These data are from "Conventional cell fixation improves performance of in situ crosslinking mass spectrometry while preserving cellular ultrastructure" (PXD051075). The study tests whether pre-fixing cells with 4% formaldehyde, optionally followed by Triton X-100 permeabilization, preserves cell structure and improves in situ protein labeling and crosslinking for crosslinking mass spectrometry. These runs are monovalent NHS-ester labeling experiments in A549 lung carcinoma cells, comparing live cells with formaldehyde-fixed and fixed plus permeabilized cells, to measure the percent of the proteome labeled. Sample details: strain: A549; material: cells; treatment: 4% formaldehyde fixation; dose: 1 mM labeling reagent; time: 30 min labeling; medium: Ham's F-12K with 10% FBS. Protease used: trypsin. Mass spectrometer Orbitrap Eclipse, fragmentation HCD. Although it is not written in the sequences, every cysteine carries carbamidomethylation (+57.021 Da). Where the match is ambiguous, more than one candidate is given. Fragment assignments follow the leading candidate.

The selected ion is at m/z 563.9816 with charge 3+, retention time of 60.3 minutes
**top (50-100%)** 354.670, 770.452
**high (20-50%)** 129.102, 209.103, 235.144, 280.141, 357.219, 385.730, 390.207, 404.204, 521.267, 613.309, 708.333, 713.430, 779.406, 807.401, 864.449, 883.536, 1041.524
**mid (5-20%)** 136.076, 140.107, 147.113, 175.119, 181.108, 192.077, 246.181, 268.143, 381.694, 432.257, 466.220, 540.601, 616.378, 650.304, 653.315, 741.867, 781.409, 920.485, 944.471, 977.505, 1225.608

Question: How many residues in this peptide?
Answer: Number of residues: 15.

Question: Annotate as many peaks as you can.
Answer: 175.119 = y1 +R | 432.257 = y4 +SVA | 616.378 = y5 +K(prop) | 713.430 = y6 +P | 357.219 = y6(2+) | 770.452 = y7 +G | 385.730 = y7(2+) | 883.536 = y8 +L | 708.333 = b6 | 354.670 = b6(2+) | 807.401 = b7 +V | 404.204 = b7(2+) | 920.485 = b8 +L | 977.505 = b9 +G | 779.406 = a7

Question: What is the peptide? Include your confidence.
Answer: RHWGGNVLGPK(prop)SVAR [0.90]